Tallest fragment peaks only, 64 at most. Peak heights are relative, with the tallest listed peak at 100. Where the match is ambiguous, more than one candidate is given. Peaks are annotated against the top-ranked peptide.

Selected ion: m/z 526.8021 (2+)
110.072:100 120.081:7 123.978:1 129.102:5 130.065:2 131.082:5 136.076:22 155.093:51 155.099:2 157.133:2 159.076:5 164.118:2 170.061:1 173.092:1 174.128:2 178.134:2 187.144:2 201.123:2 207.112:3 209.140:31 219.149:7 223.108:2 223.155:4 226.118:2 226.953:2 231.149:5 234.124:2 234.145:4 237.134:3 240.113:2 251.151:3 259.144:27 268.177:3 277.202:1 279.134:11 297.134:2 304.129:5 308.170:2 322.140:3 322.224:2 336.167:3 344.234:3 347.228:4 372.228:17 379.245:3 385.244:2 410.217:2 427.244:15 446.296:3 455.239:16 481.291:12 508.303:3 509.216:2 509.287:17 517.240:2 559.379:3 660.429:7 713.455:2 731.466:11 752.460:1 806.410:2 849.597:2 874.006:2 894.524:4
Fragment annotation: 136.076 imm Y | 731.466 y7+ | 660.429 y6+ | 159.076 b2+ | 131.082 a2+ | 129.102 y1-H2O+ | 304.129 b3-H2O+ | 234.145 y2+ | 347.228 y3+ | 894.524 y8+ | 446.296 y4+ | 322.140 b3+ | 559.379 y5+ | 713.455 y7-H2O+
Candidate: ASYATIVLSK
How sure: firm, 98%
Next best: -
Molecular formula: C48H81N11O15; Monoisotopic mass: 1051.5914 Da; Precursor error: -1.6 ppm; Matched intensity: 17%; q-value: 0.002; Taxon: Sus scrofa; Specificity: one end was not made by the enzyme; Order taken from the database: A1-S2, S9-K10

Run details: Source organism: Sus scrofa domesticus. Recorded for this sample: material: cerebellar synaptosome AMPA receptor complexes; treatment: GluA4 nanobody (Nb74) pull-down. Enzyme used for proteolysis: trypsin. The fragmentation method was HCD, and the measurements were made on Q Exactive Plus.